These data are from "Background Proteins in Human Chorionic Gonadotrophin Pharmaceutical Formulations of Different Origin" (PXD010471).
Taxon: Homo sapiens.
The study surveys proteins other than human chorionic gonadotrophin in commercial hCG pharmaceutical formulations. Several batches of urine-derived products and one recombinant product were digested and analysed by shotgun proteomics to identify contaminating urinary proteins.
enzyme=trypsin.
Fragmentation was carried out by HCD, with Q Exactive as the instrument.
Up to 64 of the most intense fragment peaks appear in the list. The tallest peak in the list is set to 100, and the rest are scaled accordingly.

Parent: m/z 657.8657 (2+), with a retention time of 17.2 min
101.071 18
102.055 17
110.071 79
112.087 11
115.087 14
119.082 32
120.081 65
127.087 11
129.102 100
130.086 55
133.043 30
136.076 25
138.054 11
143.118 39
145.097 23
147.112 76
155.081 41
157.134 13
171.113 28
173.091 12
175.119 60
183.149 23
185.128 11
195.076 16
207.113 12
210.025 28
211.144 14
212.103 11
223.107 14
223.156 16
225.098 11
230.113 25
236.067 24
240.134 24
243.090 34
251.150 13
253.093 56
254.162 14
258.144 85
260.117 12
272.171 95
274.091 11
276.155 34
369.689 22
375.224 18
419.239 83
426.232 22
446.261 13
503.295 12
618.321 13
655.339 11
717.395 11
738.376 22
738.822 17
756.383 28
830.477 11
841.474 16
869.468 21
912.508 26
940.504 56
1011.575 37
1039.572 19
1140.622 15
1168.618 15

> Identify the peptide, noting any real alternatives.
CRPINATLAVEK
Assignment confidence: 0.99

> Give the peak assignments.
immonium E at 102.055; immonium R-NH3 at 112.087; y1-H2O at 129.102; y1-NH3 at 130.086; y1 at 147.112; b2-NH3 at 243.090; y2-H2O at 258.144; b2 at 260.117; y2 at 276.155; b7-H2O++ at 369.689; y3 at 375.224; b8-H2O++ at 426.232; y4 at 446.261; b6 at 655.339; b7-H2O at 738.376; b7 at 756.383; a8 at 841.474; b8 at 869.468; a9 at 912.508; b9 at 940.504; a10 at 1011.575; b10 at 1039.572; a11 at 1140.622; b11 at 1168.618